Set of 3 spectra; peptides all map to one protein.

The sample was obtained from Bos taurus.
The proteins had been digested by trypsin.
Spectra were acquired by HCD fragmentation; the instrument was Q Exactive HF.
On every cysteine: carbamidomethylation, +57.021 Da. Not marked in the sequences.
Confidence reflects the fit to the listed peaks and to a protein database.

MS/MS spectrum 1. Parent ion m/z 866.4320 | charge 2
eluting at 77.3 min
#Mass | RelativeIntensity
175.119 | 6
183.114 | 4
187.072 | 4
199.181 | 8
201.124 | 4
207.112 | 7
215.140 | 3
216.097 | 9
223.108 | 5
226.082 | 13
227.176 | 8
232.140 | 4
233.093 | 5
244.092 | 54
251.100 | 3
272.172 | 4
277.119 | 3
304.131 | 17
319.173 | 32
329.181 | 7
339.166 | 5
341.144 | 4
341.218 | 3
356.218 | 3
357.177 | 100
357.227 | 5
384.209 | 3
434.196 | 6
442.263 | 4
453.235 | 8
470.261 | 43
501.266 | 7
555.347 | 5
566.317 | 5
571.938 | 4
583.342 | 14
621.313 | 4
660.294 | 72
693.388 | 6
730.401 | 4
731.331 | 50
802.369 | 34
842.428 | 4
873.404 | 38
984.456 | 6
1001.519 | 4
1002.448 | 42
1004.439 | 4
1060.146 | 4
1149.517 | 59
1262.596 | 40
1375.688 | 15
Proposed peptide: NELLLFEAAAPEDSGR, 99%
Peak assignments:
| m/z | ion |
|---|---|
| 357.18 | b(3) |
| 660.29 | y(6) |
| 1149.52 | y(11) |
| 244.09 | b(2) |
| 731.33 | y(7) |
| 470.26 | b(4) |
| 1002.45 | y(10) |
| 1262.60 | y(12) |
| 873.40 | y(9) |
| 802.37 | y(8) |
| 319.17 | y(3) |
| 1375.69 | y(13) |
| 583.34 | b(5) |
| 226.08 | b(2)-H2O |
| 216.10 | a(2) |
| 227.18 | internal LL |
| 453.24 | b(4)-NH3 |
| 199.18 | internal LL-CO |
| 329.18 | a(3) |
| 175.12 | y(1) |
| 434.20 | y(4) |
| 339.17 | b(3)-H2O |
| 555.35 | a(5) |
| 566.32 | b(5)-NH3 |
| 232.14 | y(2) |
| 442.26 | a(4) |
| 842.43 | b(7)-NH3 |
| 277.12 | internal FE |
| 356.22 | internal ELL |

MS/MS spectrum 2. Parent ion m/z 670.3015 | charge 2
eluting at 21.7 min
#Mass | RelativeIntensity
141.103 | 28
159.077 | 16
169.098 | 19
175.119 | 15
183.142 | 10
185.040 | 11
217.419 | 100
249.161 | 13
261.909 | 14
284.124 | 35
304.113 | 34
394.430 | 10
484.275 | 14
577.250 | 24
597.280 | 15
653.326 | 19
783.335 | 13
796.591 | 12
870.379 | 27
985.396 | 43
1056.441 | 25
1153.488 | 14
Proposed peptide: VSPADSGEYVCR, 99%
Peak assignments:
| m/z | ion |
|---|---|
| 985.40 | y(8) |
| 284.12 | internal PAD |
| 870.38 | y(7) |
| 1056.44 | y(9) |
| 577.25 | y(10)++ |
| 169.10 | b(2)-H2O |
| 597.28 | y(4) |
| 175.12 | y(1) |
| 1153.49 | y(10) |
| 783.34 | y(6) |

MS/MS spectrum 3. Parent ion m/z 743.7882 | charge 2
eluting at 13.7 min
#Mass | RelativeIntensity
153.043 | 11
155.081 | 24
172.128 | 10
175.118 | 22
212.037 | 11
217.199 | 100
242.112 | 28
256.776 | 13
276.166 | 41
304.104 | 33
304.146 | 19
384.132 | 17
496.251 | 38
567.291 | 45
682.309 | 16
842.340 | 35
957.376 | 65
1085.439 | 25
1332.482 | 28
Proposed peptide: GPSCQDCDAGYTR, 99%
Peak assignments:
| m/z | ion |
|---|---|
| 957.38 | y(8) |
| 567.29 | y(5) |
| 276.17 | y(2) |
| 496.25 | y(4) |
| 842.34 | y(7) |
| 1332.48 | y(11) |
| 242.11 | b(3) |
| 1085.44 | y(9) |
| 155.08 | b(2) |
| 175.12 | y(1) |
| 384.13 | b(4)-H2O |
| 682.31 | y(6) |

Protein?
Basement membrane-specific heparan sulfate proteoglycan core protein (HSPG2, A0AAA9TDR0).